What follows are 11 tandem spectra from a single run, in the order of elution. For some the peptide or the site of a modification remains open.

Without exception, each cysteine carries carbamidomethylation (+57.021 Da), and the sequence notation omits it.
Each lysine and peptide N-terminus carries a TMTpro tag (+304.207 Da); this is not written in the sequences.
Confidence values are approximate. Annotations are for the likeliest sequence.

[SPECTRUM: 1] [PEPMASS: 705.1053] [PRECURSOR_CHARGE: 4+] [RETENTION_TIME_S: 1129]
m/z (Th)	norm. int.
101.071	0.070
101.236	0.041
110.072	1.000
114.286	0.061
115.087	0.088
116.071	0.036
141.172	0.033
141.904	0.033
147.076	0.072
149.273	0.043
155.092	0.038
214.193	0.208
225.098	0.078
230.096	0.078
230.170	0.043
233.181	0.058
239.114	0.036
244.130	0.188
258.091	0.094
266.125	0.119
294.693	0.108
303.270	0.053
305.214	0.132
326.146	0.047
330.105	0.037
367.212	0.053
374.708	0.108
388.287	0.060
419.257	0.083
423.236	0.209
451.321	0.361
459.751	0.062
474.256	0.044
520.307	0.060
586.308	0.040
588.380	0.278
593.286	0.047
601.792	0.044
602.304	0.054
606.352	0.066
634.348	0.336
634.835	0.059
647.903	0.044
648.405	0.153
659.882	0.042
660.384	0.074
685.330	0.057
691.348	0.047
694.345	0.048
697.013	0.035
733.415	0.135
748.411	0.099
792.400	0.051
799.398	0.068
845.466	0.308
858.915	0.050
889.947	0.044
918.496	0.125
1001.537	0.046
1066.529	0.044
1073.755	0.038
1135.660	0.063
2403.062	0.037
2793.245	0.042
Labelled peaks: imm(Q) = 101.071, imm(H) = 110.072, int SH = 225.098, int PC-28 = 230.096, int HT = 239.114, int PC = 258.091, int HQ = 266.125, y2^2 = 294.693, whole tag = 305.214, int SHT = 326.146, y3^2 = 374.708, b1 = 419.257, y4^2 = 423.236, y1 = 451.321, b2 = 520.307, y2 = 588.380, b8-17^2 = 593.286, b8^2 = 601.792, a3 = 606.352, b3 = 634.348, y9-17^2 = 685.330, b4 = 733.415, y3 = 748.411, y4 = 845.466, b6 = 918.496, b7-64 = 1001.537
Best hit: NTNVNAM[Oxidation]HQVTDSHTPCHK at M+2
Probability: 0.99
Molecular formula: C104[13C]14H189N33[15N]4O38S2
Calculated monoisotopic mass: 2814.3787 Da
Intensity explained: 64%
Precursor neutral mass: 2816.392 Da (M+2 peak)
Stretches of unproven order: N5-A6, M7-H8, Q9-T15

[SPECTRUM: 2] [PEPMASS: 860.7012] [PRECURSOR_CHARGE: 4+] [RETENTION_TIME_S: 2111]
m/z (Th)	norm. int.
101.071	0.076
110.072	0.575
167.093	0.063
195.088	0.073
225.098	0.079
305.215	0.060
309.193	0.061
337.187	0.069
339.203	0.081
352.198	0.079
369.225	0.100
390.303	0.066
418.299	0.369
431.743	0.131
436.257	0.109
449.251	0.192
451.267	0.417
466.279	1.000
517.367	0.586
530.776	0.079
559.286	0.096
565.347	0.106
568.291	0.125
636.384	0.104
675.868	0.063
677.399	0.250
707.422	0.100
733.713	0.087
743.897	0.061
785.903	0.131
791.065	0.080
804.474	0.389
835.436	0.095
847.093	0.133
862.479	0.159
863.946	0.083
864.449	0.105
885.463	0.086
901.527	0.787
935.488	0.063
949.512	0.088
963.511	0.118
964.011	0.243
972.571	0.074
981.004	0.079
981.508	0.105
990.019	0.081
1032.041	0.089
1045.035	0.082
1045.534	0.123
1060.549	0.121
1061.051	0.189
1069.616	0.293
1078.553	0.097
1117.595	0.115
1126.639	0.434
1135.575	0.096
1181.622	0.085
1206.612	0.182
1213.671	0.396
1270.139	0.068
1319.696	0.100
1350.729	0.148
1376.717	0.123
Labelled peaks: imm(Q) = 101.071, imm(H) = 110.072, int GH-28 = 167.093, int GH = 195.088, int HS = 225.098, whole tag = 305.215, int APPA = 337.187, int PAAV = 339.203, y3-17 = 352.198, y3 = 369.225, a1 = 390.303, b1 = 418.299, int PPAAV = 436.257, y4-17 = 449.251, y9^2 = 451.267, y4 = 466.279, b2 = 517.367, y5 = 565.347, y6 = 636.384, y14^2 = 675.868, b3 = 677.399, y7 = 707.422, b13^2 = 785.903, y8 = 804.474, b14^2 = 835.436, b5 = 862.479, b15^2 = 863.946, b15^2 M+1 = 864.449, y18^2 = 885.463, y9 = 901.527, b6 = 949.512, y20^2 = 963.511, y20^2 M+1 = 964.011, y10 = 972.571, b17^2 = 981.004, b17^2 M+1 = 981.508, y21^2 = 1032.041, b18^2 = 1045.035, b18^2 M+1 = 1045.534, y22^2 = 1060.549, y22^2 M+1 = 1061.051, y11 = 1069.616, b7 = 1078.553, y12 = 1126.639, b8 = 1135.575, b9 = 1206.612, y13 = 1213.671, b10 = 1319.696, y14 = 1350.729, b11 = 1376.717
Best hit: LVCQGSEGALGHGVGPHQHSGPAPPAAVPPPR at M+1
Probability: 0.98
Molecular formula: C144[13C]7H237N45[15N]2O43S
Calculated monoisotopic mass: 3437.7700 Da
Intensity explained: 88%
Precursor neutral mass: 3438.776 Da (M+1 peak)
Stretches of unproven order: Q4-G5, P16-H17, P30-R32

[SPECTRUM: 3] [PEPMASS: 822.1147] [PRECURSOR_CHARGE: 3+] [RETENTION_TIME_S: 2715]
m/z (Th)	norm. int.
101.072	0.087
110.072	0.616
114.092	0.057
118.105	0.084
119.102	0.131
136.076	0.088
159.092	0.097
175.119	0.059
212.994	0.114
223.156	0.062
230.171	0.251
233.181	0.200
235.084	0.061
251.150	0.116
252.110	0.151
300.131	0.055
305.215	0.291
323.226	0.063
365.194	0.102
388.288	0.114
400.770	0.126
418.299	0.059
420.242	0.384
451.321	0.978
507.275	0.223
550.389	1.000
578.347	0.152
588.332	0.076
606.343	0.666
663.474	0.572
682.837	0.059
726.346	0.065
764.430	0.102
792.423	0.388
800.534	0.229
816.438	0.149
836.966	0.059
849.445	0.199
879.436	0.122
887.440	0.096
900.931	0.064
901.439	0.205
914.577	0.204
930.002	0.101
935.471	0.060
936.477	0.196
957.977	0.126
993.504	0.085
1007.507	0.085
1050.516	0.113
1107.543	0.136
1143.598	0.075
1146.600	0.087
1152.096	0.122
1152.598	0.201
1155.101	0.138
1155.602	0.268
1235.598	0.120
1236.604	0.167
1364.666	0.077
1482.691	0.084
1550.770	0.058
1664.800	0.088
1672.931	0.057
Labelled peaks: imm(Q) = 101.072, imm(H) = 110.072, imm(W) = 159.092, int HL-28 = 223.156, int HL = 251.150, int NH = 252.110, int GGGQ = 300.131, whole tag = 305.215, int NHL = 365.194, y4^2 = 400.770, b1 = 420.242, y1 = 451.321, b2 = 507.275, y2 = 550.389, a3 = 578.347, b3-18 = 588.332, b3 = 606.343, y3 = 663.474, y12^2 = 764.430, b4 = 792.423, y4 = 800.534, b5 = 849.445, b15^2 = 900.931, b15^2 M+1 = 901.439, y5 = 914.577, b6 = 936.477, b7 = 993.504, b8 = 1050.516, b9 = 1107.543, b10 = 1235.598, b10 M+1 = 1236.604
Best hit: DSVWGSGGGQQSVNHLVK at M+1
Probability: 0.75
Could also be: DSVWGSGGGQQ[Deamidated]SVNHLVK, 0.10
Precursor neutral mass: 2463.322 Da (M+1 peak)

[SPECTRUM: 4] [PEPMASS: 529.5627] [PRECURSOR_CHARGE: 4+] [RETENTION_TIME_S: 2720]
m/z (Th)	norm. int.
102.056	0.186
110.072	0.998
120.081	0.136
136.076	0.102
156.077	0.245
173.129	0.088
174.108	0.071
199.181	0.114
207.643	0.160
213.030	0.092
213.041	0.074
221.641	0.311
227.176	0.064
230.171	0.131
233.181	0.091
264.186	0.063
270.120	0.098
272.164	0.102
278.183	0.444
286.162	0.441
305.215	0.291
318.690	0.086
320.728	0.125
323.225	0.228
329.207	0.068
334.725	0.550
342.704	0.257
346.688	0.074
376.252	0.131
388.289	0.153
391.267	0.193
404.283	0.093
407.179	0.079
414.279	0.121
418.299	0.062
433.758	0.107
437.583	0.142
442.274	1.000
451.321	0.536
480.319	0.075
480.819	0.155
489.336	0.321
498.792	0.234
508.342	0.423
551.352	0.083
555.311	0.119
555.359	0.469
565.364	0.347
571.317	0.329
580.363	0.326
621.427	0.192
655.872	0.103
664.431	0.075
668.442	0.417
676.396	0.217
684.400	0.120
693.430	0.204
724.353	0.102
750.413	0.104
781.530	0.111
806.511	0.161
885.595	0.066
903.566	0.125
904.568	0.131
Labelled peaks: imm(E) = 102.056, imm(H) = 110.072, b1^2 = 221.641, b2^2 = 286.162, whole tag = 305.215, b3^2 = 342.704, a1 = 414.279, b5-18^2 = 433.758, b1 = 442.274, y1 = 451.321, y2 = 508.342, b13^3 = 555.311, b2 = 571.317, y3 = 621.427, b3 = 684.400
Best hit: HELLSLASSNHLGK at M+1
Probability: 0.65
Precursor neutral mass: 2114.222 Da (M+1 peak)

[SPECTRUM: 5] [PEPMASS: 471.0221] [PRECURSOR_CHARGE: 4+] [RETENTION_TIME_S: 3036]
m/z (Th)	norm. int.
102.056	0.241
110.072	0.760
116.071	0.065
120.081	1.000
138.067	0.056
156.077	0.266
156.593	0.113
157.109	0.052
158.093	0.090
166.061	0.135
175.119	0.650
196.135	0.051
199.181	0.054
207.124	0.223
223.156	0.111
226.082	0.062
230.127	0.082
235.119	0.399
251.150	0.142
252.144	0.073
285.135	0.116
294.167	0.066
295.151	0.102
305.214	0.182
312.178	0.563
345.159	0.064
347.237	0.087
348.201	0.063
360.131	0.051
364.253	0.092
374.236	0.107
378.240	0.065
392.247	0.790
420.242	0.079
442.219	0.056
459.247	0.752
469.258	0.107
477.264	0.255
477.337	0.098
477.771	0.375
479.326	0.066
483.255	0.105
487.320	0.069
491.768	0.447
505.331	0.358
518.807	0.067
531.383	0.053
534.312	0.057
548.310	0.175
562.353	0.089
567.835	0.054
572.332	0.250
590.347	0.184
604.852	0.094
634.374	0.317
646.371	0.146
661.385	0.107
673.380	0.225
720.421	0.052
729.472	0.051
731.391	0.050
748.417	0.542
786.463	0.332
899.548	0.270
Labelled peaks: imm(E) = 102.056, imm(H) = 110.072, imm(F) = 120.081, y2^2 = 156.593, y1-18 = 157.109, y1-17 = 158.093, y1 = 175.119, int PH-28 = 207.124, int HL-28 = 223.156, y3^2 = 230.127, int PH = 235.119, int HL = 251.150, int FH = 285.135, y2-18 = 294.167, y2-17 = 295.151, whole tag = 305.214, y2 = 312.178, int PHL = 348.201, a1 = 364.253, b1 = 392.247, y3-17 = 442.219, y3 = 459.247, a2 = 477.337, b6-17^2 = 483.255, b2-18 = 487.320, b6^2 = 491.768, b2 = 505.331, y8^2 = 518.807, b7^2 = 548.310, y4 = 572.332, b8^2 = 604.852, b3 = 634.374, b9-18^2 = 646.371, y5 = 673.380, a4 = 720.421, b4-17 = 731.391, b4 = 748.417, y6 = 786.463, y7 = 899.548
Best hit: SIENPHLLTLFHR
Probability: 0.99
Molecular formula: C80[13C]7H138N22[15N]2O22
Calculated monoisotopic mass: 1880.0593 Da
Intensity explained: 80%
Precursor neutral mass: 1880.059 Da
Stretches of unproven order: none

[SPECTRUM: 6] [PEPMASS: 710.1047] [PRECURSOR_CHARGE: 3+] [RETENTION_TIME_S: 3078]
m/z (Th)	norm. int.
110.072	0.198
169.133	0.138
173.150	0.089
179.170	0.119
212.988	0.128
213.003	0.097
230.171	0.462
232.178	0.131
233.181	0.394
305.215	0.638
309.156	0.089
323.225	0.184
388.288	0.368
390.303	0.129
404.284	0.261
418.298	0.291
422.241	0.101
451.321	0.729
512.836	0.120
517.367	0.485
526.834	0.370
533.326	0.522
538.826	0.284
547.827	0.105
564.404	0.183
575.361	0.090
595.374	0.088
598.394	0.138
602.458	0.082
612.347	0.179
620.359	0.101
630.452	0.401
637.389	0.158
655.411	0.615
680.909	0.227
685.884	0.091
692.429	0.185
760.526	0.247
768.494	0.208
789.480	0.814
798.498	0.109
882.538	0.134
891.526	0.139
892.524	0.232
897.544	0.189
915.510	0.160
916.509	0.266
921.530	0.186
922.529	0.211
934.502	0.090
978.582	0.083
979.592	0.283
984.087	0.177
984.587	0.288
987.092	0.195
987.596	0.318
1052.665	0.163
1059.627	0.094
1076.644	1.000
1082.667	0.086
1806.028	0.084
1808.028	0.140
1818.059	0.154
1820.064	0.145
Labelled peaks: whole tag = 305.215, int PPN = 309.156, a1 = 390.303, b1 = 418.298, int PPNI = 422.241, y1 = 451.321, b4^2 = 526.834, b2 = 533.326, y7^2 = 538.826, b5^2 = 575.361, y2 = 598.394, b3 = 620.359, y3 = 655.411, b7^2 = 680.909, y4 = 768.494, y9-18^2 = 789.480, y9^2 = 798.498, y5 = 882.538, y6 = 979.592, b4 = 1052.665, y7-17 = 1059.627, y7 = 1076.644
Best hit: LN[Deamidated]SKPPNIGFK
Probability: 0.99
Molecular formula: C80[13C]21H165N17[15N]6O25
Calculated monoisotopic mass: 2127.2874 Da
Intensity explained: 47%
Precursor neutral mass: 2127.292 Da
Stretches of unproven order: none

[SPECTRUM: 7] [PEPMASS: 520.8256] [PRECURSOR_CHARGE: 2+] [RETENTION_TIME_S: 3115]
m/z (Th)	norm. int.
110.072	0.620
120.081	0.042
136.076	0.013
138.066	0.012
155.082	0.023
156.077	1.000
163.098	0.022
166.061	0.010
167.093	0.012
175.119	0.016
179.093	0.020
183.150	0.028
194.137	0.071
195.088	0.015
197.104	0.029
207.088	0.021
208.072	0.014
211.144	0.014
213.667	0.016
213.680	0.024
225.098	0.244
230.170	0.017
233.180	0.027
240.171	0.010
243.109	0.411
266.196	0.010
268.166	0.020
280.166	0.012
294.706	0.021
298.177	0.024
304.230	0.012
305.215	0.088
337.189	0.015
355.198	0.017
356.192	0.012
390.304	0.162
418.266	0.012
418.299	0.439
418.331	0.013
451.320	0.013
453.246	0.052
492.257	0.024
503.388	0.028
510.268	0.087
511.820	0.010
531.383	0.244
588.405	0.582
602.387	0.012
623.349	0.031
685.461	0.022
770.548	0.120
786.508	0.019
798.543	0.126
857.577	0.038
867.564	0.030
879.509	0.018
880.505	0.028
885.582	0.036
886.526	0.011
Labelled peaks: imm(H) = 110.072, y1-18 = 138.066, int GP = 155.082, y1 = 156.077, int PL-28 = 183.150, int PL = 211.144, y2-18 = 225.098, y2 = 243.109, int IGP = 268.166, int PLS-18 = 280.166, int PLS = 298.177, whole tag = 305.215, int GPLS = 355.198, y3 = 356.192, a1 = 390.304, b1 = 418.299, y4 = 453.246, y5-18 = 492.257, a2 = 503.388, y5 = 510.268, precursor-18^2 = 511.820, b2 = 531.383, b3 = 588.405, y6 = 623.349, b4 = 685.461, a5 = 770.548, b5 = 798.543, a6 = 857.577, b6-18 = 867.564, b6 = 885.582
Best hit: LIGPLSH
Probability: 0.90
Could also be: ILGPLSH, 0.05
Molecular formula: C42[13C]7H82N10[15N]2O12
Calculated monoisotopic mass: 1039.6351 Da
Intensity explained: 89%
Precursor neutral mass: 1039.637 Da
Stretches of unproven order: none

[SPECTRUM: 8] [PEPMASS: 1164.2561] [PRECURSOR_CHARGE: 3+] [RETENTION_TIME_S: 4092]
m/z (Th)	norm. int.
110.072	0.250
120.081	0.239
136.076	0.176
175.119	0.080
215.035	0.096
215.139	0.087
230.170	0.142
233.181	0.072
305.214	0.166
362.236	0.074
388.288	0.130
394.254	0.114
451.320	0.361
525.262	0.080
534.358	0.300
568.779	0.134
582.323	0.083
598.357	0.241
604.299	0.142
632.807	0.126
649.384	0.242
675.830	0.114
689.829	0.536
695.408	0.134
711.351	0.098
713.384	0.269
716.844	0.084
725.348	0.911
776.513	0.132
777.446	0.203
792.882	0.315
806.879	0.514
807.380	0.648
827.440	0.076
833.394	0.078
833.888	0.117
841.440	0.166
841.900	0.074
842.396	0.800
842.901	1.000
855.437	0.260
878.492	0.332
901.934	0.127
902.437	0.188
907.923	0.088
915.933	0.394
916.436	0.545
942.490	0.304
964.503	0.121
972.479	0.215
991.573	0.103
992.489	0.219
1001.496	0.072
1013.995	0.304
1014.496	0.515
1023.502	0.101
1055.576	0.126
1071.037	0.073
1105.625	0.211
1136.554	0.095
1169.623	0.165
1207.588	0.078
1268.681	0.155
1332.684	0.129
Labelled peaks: imm(H) = 110.072, imm(F) = 120.081, imm(Y) = 136.076, int LT = 215.139, whole tag = 305.214, b1 = 362.236, y1 = 451.320, b7^2 = 525.262, y2-64 = 534.358, b8^2 = 568.779, b3 = 582.323, y2 = 598.357, b9^2 = 604.299, b10^2 = 632.807, y3-64 = 649.384, b11^2 = 689.829, b4 = 695.408, y3 = 713.384, b12^2 = 725.348, y4-64 = 777.446, b13^2 = 806.879, b13^2 M+1 = 807.380, a5 = 827.440, b14-18^2 = 833.394, b14-17^2 = 833.888, y4 = 841.440, b14^2 = 842.396, b14^2 M+1 = 842.901, b5 = 855.437, y5-64 = 878.492, b15^2 = 915.933, b15^2 M+1 = 916.436, y5 = 942.490, a6 = 964.503, b16^2 = 972.479, y6-64 = 991.573, b6 = 992.489, b17-18^2 = 1013.995, b17-18^2 M+1 = 1014.496, y6 = 1055.576, b18-17^2 = 1071.037, y7-64 = 1105.625, b8 = 1136.554, y7 = 1169.623, b9 = 1207.588, y8-64 = 1268.681, y8 = 1332.684
Best hit: GYGLCHGSAGNAYAFLTLYNLTQDM[Oxidation]K at M+1
Probability: 0.99
Molecular formula: C143[13C]14H239N35[15N]4O46S2
Calculated monoisotopic mass: 3488.7354 Da
Intensity explained: 86%
Precursor neutral mass: 3489.746 Da (M+1 peak)
Stretches of unproven order: Y2-G3, T17-L18

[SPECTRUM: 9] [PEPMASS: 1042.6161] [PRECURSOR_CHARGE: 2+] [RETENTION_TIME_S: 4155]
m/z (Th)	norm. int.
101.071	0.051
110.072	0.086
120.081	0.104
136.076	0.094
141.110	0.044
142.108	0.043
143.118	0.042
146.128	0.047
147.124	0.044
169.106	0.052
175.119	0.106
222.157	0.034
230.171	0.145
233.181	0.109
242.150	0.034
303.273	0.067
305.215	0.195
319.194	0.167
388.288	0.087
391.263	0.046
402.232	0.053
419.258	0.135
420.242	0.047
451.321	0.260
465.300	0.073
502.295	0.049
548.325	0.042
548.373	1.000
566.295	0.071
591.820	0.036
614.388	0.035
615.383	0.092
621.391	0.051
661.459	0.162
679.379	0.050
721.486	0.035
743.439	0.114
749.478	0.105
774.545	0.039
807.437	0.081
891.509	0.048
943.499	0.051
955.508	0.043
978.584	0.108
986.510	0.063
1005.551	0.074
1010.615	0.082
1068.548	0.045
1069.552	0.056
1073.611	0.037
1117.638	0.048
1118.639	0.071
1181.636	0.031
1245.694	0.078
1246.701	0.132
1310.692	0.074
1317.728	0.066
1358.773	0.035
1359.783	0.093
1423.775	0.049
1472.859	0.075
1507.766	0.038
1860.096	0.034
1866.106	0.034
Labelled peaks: imm(Q) = 101.071, imm(F) = 120.081, whole tag = 305.215, a1 = 391.263, b1 = 419.258, y1 = 451.321, b2-64 = 502.295, y2 = 548.373, b2 = 566.295, b3-64 = 615.383, y3 = 661.459, b3 = 679.379, b4-64 = 743.439, y4 = 774.545, b4 = 807.437, precursor-64^2 = 1010.615, b6 = 1068.548, b6 M+1 = 1069.552, b7-64 = 1117.638, b7 = 1181.636, b9 = 1423.775
Best hit: NM[Oxidation]LQFNLQ[Deamidated]ILPK
Probability: 0.50
Could also be: NM[Oxidation]LQFNLQILPK at M+1, 0.40
Precursor neutral mass: 2083.218 Da

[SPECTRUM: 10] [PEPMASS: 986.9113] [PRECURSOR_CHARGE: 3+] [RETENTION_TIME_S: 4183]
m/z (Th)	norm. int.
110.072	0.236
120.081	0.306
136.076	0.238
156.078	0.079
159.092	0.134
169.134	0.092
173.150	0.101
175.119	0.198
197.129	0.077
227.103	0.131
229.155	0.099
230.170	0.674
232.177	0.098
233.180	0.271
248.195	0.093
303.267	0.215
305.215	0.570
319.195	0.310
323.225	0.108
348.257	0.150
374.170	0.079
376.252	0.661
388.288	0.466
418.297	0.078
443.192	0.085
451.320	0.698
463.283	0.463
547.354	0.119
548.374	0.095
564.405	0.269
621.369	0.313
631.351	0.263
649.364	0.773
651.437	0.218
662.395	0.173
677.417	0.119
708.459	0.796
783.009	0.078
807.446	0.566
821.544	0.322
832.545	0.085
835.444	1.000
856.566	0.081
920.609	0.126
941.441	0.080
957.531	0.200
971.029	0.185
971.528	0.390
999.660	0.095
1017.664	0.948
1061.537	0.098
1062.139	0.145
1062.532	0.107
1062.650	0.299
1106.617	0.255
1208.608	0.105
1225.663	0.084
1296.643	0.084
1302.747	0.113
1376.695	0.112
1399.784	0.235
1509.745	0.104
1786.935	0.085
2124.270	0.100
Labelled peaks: imm(F) = 120.081, imm(W) = 159.092, int PV-28 = 169.134, int PV = 197.129, int PE = 227.103, whole tag = 305.215, a1 = 348.257, int PEF = 374.170, b1 = 376.252, y1 = 451.320, b2 = 463.283, int NK = 547.354, y2 = 564.405, a3 = 621.369, b3-18 = 631.351, b3 = 649.364, y3 = 651.437, y4 = 708.459, a4 = 807.446, y5 = 821.544, b4 = 835.444, y6 = 920.609, b11^2 = 971.029, b11^2 M+1 = 971.528, y7-18 = 999.660, y7 = 1017.664, b6 = 1061.537, y14^2 = 1062.139, b6 M+1 = 1062.532, y14^2 M+1 = 1062.650, b7 = 1208.608, b9-18 = 1376.695
Best hit: ASWWPEFSVNKPVIGSLK at M+1
Probability: 0.98
Molecular formula: C122[13C]21H220N26[15N]6O34
Calculated monoisotopic mass: 2956.6996 Da
Intensity explained: 67%
Precursor neutral mass: 2957.712 Da (M+1 peak)
Stretches of unproven order: P5-E6, S8-K11

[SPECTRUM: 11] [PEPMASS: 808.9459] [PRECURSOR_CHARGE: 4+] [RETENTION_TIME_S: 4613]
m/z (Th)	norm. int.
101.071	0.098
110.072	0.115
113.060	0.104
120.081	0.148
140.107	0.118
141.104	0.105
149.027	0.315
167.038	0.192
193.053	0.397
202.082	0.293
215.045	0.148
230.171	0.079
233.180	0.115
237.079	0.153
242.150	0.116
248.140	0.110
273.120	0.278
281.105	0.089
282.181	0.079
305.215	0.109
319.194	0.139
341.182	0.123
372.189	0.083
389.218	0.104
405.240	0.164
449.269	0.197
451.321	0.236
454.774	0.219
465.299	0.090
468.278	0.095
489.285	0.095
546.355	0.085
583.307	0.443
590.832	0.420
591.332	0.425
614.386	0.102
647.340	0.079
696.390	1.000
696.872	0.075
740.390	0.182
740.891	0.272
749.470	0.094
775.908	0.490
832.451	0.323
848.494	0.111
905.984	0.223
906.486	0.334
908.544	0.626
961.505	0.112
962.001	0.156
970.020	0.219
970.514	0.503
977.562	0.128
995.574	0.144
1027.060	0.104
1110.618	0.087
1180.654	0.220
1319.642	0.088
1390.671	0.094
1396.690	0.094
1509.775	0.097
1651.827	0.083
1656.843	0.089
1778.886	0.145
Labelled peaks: imm(Q) = 101.071, imm(H) = 110.072, imm(F) = 120.081, int SN = 202.082, int IQ = 242.150, int SNA = 273.120, whole tag = 305.215, int VSNA = 372.189, int IQF = 389.218, y1 = 451.321, b1 = 468.278, b2 = 583.307, y2 = 614.386, y7^2 = 647.340, b3 = 696.390, y8^2 = 696.872, y9^2 = 740.390, y9^2 M+1 = 740.891, y10^2 = 775.908, y11^2 = 832.451, y4 = 848.494, y12^2 = 905.984, y12^2 M+1 = 906.486, b5 = 908.544, y13-17^2 = 961.505, y13-17^2 M+1 = 962.001, y13^2 = 970.020, y13^2 M+1 = 970.514, b6-18 = 977.562, b6 = 995.574, b8 = 1180.654
Best hit: YDLLVSNAIQFLASVCERPHYK at M+1
Probability: 0.99
Molecular formula: C135[13C]14H233N33[15N]4O40S
Calculated monoisotopic mass: 3230.7407 Da
Intensity explained: 60%
Precursor neutral mass: 3231.754 Da (M+1 peak)
Stretches of unproven order: L4-V5, N7-A8, C16-R18, P19-H20

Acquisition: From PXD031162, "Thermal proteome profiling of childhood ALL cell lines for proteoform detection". Sample from Homo sapiens. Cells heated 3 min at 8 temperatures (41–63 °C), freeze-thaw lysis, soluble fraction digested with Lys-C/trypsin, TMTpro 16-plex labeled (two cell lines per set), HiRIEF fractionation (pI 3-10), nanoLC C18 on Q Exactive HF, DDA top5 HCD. Sample conditions: material: cells; health: childhood B cell precursor acute lymphoblastic leukemia; extract: soluble protein after heat treatment; fraction: 55. Digestion protease: trypsin. Fragmentation: HCD; instrument: Q Exactive HF.